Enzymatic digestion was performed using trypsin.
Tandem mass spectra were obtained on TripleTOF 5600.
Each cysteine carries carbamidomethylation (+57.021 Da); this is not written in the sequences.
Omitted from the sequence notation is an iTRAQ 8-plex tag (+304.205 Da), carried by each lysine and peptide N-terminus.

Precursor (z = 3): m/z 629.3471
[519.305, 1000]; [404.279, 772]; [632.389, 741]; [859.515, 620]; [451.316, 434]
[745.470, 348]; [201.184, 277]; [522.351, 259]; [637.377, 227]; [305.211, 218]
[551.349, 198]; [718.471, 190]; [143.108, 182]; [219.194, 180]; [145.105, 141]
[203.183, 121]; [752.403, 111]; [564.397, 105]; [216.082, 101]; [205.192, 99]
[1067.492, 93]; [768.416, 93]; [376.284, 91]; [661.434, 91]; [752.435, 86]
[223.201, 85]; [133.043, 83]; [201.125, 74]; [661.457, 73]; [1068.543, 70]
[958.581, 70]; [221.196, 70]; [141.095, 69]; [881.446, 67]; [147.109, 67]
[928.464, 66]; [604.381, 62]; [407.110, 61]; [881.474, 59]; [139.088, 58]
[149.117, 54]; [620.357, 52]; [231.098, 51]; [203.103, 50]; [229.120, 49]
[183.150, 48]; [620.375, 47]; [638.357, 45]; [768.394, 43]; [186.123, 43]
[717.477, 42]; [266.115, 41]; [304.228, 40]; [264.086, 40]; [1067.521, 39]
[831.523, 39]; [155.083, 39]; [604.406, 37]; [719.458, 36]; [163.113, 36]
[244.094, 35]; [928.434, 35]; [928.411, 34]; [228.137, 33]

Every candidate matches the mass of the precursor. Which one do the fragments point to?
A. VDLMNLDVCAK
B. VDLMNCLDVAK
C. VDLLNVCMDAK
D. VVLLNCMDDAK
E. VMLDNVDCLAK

C
The b and y ion matches total 5 for A, 5 for B, 10 for C, 5 for D and 3 for E.

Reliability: confident
Peak assignments:
- immonium C(cam), 133.043
- tag ion, 305.211
- a1, 376.284
- b1, 404.279
- y1, 451.316
- b2, 519.305
- y2, 522.351
- y3-NH3, 620.357
- b3, 632.389
- y3, 637.377
- a4, 717.477
- b4, 745.470
- y4, 768.416
- a5, 831.523
- b5, 859.515
- b6, 958.581